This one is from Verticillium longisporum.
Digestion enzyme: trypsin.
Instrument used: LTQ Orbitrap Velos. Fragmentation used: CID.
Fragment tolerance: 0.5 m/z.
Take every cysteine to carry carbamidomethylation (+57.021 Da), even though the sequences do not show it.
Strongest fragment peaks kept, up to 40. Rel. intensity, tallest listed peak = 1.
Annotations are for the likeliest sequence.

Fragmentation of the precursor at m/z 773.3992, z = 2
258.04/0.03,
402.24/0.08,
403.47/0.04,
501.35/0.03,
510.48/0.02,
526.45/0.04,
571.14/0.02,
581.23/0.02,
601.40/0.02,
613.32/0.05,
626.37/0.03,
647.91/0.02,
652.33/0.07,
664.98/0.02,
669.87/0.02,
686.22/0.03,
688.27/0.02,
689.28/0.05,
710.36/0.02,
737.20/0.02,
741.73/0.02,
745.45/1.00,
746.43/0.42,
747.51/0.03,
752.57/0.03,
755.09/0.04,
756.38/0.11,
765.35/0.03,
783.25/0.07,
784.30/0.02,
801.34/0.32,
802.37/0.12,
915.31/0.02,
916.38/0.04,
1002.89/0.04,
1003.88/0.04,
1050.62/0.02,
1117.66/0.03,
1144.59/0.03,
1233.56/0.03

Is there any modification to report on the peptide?
No, none to report.

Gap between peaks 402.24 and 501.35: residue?
A residue mass of 99.07, that of valine (V), matches the observed gap of 99.11.

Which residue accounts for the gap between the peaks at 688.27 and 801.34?
The distance between the peaks is 113.07, which fits the residue mass of leucine or isoleucine (L/I), 113.08.

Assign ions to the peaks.
y(3) +NLR	402.24
y(4) +V	501.35
y(6) +PF	745.45
y(10)	1117.66
b(7)	688.27
b(8) +I	801.34
b(11) +PFV	1144.59
b(6)-H2O	613.32
y(6) 13C	746.43
b(8) 13C	802.37

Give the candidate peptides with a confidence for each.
{"EAIDDSGIPFVNLR": "99%"}